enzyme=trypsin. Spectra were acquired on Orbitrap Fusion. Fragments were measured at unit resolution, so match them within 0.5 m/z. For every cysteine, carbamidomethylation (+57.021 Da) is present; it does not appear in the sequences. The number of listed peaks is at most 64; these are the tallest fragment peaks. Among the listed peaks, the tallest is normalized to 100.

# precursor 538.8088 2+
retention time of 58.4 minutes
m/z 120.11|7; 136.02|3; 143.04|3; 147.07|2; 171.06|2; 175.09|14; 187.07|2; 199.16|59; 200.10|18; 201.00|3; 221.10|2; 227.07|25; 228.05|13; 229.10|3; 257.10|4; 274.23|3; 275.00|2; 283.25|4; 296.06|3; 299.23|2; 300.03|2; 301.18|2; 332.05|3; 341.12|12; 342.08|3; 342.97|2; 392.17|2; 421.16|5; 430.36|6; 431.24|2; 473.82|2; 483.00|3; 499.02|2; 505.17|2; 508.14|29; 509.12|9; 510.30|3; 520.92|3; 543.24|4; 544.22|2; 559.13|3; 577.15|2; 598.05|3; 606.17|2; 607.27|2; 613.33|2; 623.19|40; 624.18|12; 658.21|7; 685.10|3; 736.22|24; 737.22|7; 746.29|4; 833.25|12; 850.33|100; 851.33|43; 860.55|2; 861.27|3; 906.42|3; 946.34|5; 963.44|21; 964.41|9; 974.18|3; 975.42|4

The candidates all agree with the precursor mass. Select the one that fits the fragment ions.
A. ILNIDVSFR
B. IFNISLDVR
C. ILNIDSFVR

Selected: C, ILNIDSFVR. How many b and y ions does each candidate match? 8 for A, 3 for B and 10 for C.

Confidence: 0.99
Peak annotations:
ion	m/z
imm. F	120.11
y1+	175.09
a2+	199.16
b2+	227.07
y2-NH3+	257.10
y2+	274.23
b3+	341.12
y3+	421.16
y4+	508.14
y4+ 13C	509.12
y5-NH3+	606.17
y5+	623.19
y5+ 13C	624.18
y6+	736.22
y6+ 13C	737.22
y7-NH3+	833.25
y7+	850.33
y7+ 13C	851.33
y8+	963.44
y8+ 13C	964.41